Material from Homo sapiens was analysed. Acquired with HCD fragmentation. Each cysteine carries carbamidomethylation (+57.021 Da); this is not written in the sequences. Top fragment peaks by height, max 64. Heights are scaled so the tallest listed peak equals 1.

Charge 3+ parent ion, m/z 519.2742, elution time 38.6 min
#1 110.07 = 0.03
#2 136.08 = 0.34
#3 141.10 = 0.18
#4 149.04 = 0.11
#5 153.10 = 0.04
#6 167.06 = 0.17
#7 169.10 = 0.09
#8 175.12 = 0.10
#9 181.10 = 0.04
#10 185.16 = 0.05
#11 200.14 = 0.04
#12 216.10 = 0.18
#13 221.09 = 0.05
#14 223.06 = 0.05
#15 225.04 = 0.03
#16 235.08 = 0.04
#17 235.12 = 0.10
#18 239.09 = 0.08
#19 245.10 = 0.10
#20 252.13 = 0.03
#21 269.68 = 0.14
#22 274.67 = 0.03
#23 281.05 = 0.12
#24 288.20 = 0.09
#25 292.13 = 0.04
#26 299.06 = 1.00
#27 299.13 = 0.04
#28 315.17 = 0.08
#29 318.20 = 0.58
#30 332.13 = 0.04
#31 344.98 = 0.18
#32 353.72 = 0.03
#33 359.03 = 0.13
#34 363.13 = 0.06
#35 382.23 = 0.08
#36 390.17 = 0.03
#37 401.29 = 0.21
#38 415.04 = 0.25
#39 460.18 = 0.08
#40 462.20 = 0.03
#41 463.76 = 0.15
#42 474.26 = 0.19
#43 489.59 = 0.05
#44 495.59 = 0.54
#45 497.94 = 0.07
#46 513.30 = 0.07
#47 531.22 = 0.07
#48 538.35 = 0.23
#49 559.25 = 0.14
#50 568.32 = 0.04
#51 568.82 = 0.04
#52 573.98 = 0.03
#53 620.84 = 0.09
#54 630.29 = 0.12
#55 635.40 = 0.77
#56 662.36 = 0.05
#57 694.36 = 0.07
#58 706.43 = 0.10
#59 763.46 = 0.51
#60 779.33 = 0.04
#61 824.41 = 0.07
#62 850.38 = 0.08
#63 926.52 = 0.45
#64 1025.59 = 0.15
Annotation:
mz,ion
110.07,immonium H
136.08,immonium Y
141.10,a2
169.10,b2
175.12,y1
216.10,internal-SQ
221.09,internal-YG
235.08,internal-M(ox)S
235.12,internal-PH
245.10,internal-PM(ox)
252.13,b3-64
269.68,y4^2
288.20,y2
292.13,internal-YGA
315.17,internal-SQV
318.20,y5^2
332.13,internal-PM(ox)S
353.72,y6^2
363.13,internal-M(ox)SQ
382.23,y7^2
401.29,y3
460.18,internal-PM(ox)SQ
463.76,y8^2
495.59,y13^3
497.94,prec-64^3
513.30,y9^2
531.22,b5
538.35,y4
559.25,internal-PM(ox)SQV
568.82,y10-17^2
620.84,y11^2
630.29,b6
635.40,y5
662.36,y12-64^2
694.36,y12^2
706.43,y6
763.46,y7
850.38,b8
926.52,y8
1025.59,y9
Plausible peptides: {"APM(ox)SQVYGAPHLLR": 0.99}
Modified residues: oxidation on M3
Elemental formula: C69H110N20O19S
Precursor error: +2.0 ppm
Explained intensity: 69%
Neutral mass: 1554.801 Da
Order taken from the database: S4-Q5